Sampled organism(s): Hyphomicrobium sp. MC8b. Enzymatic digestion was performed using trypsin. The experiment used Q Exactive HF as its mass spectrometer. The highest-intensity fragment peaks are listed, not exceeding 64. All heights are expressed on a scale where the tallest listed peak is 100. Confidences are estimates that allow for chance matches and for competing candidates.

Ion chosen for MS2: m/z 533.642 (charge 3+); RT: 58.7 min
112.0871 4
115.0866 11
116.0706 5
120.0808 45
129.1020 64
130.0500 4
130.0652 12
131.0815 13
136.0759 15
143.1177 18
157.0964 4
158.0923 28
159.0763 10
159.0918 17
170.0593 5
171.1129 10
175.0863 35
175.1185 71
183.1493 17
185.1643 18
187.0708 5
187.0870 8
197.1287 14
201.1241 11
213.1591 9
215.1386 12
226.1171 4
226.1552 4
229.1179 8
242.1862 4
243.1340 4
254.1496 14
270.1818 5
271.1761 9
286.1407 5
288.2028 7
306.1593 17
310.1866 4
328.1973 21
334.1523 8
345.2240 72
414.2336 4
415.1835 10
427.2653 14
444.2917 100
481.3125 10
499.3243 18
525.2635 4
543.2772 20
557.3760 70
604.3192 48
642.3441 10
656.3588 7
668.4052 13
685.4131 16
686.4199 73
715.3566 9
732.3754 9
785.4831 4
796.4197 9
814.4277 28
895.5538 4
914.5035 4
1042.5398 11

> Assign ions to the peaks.
mz,ion
175.1185,y1 +R
288.2028,y2 +I
345.2240,y3 +G
444.2917,y4 +V
557.3760,y5 +I
686.4199,y6 +E
785.4831,y7 +V
159.0763,b2 +GT
499.3243,b5 +IKV
814.4277,b8 +GEE
1042.5398,b10 +VE
656.3588,b13++ +IVG
158.0923,y1-NH3
271.1761,y2-NH3
328.1973,y3-NH3
427.2653,y4-NH3
668.4052,y6-H2O
254.1496,b3-H2O
481.3125,b5-H2O
796.4197,b8-H2O
131.0815,a2
129.1020,int VG-CO
143.1177,int GI-CO
157.0964,int VG
171.1129,int GI
185.1643,int IV-CO
187.0708,int GE
197.1287,int TI-H2O
201.1241,int EV-CO
213.1591,int IV
215.1386,int TI
229.1179,int EV
242.1862,int IK
243.1340,int EI
270.1818,int IVG
286.1407,int VGE
414.2336,int KVGE
415.1835,int VGEE
112.0871,R-NH3 immonium

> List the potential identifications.
GTIKVGEEVEIVGIR
Estimated confidence: 99%

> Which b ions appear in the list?
b2, b5, b8, b10 and b13.